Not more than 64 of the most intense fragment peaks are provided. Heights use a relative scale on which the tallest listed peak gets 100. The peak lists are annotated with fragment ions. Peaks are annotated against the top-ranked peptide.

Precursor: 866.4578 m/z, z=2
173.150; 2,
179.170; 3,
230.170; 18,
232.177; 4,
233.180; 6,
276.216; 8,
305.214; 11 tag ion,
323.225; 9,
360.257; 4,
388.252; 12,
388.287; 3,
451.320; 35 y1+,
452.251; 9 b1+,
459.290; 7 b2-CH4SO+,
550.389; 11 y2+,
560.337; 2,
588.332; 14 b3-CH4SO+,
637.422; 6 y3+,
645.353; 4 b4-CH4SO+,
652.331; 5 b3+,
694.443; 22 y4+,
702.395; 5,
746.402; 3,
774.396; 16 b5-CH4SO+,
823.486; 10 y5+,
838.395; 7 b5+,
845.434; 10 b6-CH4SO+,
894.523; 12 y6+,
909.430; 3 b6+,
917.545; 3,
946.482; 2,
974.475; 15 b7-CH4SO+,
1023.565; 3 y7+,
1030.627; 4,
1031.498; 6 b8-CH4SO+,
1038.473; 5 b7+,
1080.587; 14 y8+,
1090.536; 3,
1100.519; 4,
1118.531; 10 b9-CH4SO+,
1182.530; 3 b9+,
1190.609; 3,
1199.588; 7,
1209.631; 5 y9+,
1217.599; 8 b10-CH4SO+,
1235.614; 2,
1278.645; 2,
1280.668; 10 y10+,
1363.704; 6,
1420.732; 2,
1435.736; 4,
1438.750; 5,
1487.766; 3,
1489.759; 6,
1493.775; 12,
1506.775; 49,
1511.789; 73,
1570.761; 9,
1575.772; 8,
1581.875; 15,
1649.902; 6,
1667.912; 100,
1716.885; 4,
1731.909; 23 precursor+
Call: [+304.2071]-M[+15.9949]AEGEAEGSVK[+304.2071] [99%]
Mods: a TMTpro tag on the N-terminus, oxidation on M1 and a TMTpro tag on K11
Formula: C60[13C]14H124N14[15N]4O26S
Theoretical neutral mass: 1730.9006 Da
Error: +0.3 ppm
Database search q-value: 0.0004
From protein: Optineurin (OPTN, Q96CV9)
Protein positions: 183-193
Species: Homo sapiens

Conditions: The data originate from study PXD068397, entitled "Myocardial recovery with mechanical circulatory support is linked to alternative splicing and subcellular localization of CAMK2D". Sample origin: Homo sapiens. Proteolysis: trypsin. The mass spectrometer was Q Exactive HF-X. Multiply charged fragments may be listed at their singly charged m/z, since the data were charge-deconvoluted.